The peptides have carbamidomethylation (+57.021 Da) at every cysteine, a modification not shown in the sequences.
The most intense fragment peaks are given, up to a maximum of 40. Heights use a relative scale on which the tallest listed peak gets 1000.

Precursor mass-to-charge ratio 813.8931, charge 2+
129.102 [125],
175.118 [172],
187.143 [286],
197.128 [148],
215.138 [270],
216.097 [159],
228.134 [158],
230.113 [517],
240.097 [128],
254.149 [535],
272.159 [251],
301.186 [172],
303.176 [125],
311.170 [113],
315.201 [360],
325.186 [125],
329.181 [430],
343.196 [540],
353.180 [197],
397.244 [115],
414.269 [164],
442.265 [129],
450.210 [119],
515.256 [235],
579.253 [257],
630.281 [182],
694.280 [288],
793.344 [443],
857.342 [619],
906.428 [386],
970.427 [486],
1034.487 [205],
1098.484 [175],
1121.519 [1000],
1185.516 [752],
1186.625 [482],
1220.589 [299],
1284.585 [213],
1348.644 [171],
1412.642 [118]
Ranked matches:
1. LTGAVSQLYDEM[Oxidation]AGR (prob. 99%)
Intensity explained: 90% | Bond coverage: 12 of 14 | Protein match: 60S ribosomal protein L18a (PTTT1_LOCUS14136, A0A8J9T2G5) | Order not shown by the fragments: L1-T2, A13-G14
Annotated peaks: 175.118 = y1, 303.176 = y3, 450.210 = y4, 579.253 = y5, 694.280 = y6, 857.342 = y7, 970.427 = y8, 1098.484 = y9, 1185.516 = y10, 1284.585 = y11, 1412.642 = y13, 215.138 = b2, 272.159 = b3, 343.196 = b4, 442.265 = b5, 515.256 = y5-CH4SO, 630.281 = y6-CH4SO, 793.344 = y7-CH4SO, 906.428 = y8-CH4SO, 1034.487 = y9-CH4SO, 1121.519 = y10-CH4SO, 1220.589 = y11-CH4SO, 1348.644 = y13-CH4SO, 197.128 = b2-H2O, 254.149 = b3-H2O, 325.186 = b4-H2O, 187.143 = a2, 315.201 = a4, 414.269 = a5, 216.097 = internal SQ, 228.134 = internal GAV, 230.113 = internal TGA, 311.170 = internal SQL-H2O, 329.181 = internal SQL

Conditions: The material is from Phaeodactylum tricornutum. Recorded for this sample: material: cells. Digestion protease: trypsin. Which instrument? Q Exactive Plus.